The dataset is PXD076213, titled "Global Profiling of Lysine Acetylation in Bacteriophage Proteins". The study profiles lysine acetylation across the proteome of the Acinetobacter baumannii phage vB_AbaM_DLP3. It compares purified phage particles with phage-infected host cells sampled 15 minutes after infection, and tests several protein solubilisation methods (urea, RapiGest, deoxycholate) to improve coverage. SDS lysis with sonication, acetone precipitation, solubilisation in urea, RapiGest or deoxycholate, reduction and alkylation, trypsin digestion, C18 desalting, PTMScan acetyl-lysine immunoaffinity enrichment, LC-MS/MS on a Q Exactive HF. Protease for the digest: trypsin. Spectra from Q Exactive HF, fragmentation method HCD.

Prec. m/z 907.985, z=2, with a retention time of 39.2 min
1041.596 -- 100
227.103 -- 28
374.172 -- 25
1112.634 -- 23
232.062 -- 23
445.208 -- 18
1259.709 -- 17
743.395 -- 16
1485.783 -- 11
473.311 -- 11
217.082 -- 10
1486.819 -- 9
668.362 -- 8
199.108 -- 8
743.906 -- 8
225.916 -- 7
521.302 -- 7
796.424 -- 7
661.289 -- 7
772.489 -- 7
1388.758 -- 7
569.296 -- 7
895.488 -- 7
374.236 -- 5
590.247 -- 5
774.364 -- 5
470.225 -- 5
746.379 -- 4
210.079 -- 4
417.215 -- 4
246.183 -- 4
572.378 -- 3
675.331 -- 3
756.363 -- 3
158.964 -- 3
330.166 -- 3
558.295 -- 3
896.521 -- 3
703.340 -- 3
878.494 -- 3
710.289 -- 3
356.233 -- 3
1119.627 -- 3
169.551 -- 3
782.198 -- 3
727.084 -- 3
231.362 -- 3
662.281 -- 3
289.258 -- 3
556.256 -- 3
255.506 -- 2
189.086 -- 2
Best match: TDLPEFAPGDTVVVQVK
ID confidence: secure
Elemental formula: C82H131N19O27; Backbone bonds with an ion: 11 of 16; Neutral mass: 1813.955 Da
Annotated peaks: 189.086 (a2), 199.108 (PE-CO internal), 217.082 (b2), 227.103 (PE internal), 246.183 (y2), 330.166 (b3), 356.233 (y3-H2O), 374.172 (PEF internal), 374.236 (y3), 445.208 (PEFA internal), 470.225 (PGDTV internal), 473.311 (y4), 521.302 (y10++), 556.256 (b5), 569.296 (PGDTVV internal), 572.378 (y5), 703.340 (b6), 743.395 (y14++), 746.379 (a7), 756.363 (b7-H2O), 772.489 (y7), 774.364 (b7), 1041.596 (y10), 1112.634 (y11), 1259.709 (y12), 1388.758 (y13), 1485.783 (y14)